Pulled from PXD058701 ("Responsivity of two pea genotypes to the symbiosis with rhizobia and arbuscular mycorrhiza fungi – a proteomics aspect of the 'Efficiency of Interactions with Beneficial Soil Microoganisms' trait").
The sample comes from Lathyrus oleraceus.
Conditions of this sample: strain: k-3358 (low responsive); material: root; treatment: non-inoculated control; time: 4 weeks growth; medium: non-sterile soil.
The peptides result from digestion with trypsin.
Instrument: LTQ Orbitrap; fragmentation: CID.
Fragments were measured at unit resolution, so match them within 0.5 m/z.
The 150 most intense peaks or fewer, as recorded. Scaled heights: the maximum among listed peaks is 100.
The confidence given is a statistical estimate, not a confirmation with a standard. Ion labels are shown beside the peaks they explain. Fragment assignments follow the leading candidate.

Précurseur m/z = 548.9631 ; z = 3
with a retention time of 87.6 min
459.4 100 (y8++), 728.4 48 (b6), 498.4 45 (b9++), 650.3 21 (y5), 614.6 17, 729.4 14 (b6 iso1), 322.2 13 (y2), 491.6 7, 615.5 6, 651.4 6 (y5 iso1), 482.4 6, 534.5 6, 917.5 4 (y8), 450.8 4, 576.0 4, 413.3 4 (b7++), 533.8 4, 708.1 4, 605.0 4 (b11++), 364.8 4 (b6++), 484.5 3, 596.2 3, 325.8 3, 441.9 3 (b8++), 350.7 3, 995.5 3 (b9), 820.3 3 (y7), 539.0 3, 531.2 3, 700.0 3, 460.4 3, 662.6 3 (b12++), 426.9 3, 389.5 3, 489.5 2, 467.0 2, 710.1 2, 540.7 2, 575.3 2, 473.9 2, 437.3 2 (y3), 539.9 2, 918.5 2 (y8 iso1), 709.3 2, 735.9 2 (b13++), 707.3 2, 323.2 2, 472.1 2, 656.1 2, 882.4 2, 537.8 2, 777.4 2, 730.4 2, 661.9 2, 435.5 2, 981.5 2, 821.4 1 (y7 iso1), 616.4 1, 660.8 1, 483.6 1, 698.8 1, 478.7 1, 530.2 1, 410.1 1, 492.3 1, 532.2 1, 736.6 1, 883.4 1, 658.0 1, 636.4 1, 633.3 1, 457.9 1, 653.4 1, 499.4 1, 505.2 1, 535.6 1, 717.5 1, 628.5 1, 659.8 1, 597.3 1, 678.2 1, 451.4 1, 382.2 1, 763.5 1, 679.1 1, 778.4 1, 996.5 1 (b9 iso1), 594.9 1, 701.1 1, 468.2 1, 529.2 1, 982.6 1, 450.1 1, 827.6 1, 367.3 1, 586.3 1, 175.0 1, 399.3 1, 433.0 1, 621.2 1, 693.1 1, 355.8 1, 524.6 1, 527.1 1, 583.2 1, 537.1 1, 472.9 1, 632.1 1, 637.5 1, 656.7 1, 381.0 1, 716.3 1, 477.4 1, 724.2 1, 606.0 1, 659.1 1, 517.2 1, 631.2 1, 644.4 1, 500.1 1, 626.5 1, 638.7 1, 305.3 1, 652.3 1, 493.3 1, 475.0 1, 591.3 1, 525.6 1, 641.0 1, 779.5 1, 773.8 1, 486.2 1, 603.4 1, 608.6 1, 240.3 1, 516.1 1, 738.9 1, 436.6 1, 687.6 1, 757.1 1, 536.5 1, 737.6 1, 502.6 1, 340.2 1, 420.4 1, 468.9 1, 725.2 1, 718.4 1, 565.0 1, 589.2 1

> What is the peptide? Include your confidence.
LRTDEIPGIVNDFR (0.99)

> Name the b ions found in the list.
b6, b7, b8, b9, b11, b12 and b13.

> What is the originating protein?
12-oxophytodienoate reductase 2 (KIW84_025556, A0A9D5BAX1, Pisum sativum), residues 155 to 168.

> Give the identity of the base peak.
m/z 459.4, ion y8++, the last 8 residues (PGIVNDFR), charge 2+.